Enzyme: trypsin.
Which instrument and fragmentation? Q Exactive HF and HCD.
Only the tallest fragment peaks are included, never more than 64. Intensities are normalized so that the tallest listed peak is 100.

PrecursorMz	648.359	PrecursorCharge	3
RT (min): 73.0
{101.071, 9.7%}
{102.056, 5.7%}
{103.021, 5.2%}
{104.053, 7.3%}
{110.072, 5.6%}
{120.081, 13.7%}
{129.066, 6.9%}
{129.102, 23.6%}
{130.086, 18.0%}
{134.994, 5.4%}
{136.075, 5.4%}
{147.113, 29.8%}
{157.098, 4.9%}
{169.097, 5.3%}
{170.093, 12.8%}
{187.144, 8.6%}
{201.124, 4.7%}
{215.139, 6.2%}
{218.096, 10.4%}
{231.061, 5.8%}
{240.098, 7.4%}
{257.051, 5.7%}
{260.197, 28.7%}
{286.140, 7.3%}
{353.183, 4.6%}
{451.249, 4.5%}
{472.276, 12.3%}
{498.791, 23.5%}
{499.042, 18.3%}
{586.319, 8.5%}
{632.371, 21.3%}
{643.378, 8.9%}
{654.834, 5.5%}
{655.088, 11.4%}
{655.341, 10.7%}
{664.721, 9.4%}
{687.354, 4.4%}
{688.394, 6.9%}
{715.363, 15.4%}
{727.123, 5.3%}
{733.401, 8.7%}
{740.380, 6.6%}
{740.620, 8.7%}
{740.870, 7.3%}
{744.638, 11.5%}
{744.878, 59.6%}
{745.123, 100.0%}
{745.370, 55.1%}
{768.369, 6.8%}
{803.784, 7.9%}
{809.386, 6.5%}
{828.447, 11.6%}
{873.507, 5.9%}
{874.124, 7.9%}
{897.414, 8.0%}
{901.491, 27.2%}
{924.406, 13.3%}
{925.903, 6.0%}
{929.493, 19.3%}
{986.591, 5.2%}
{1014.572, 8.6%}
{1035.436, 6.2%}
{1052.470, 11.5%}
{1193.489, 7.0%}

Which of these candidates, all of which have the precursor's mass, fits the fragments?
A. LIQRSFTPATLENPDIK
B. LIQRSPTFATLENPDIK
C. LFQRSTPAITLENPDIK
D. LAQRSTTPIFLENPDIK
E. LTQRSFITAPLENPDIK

LFQRSTPAITLENPDIK, option C.

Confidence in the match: 0.99
Peaks accounted for: Q immonium = 101.071, E immonium = 102.056, F immonium = 120.081, y1-H2O = 129.102, y1-NH3 = 130.086, y1 = 147.113, y2 = 260.197, int STP = 286.140, b8++ = 451.249, y4 = 472.276, y5 = 586.319, y6 = 715.363, b6 = 733.401, y7 = 828.447, b8 = 901.491, y8 = 929.493, b9 = 1014.572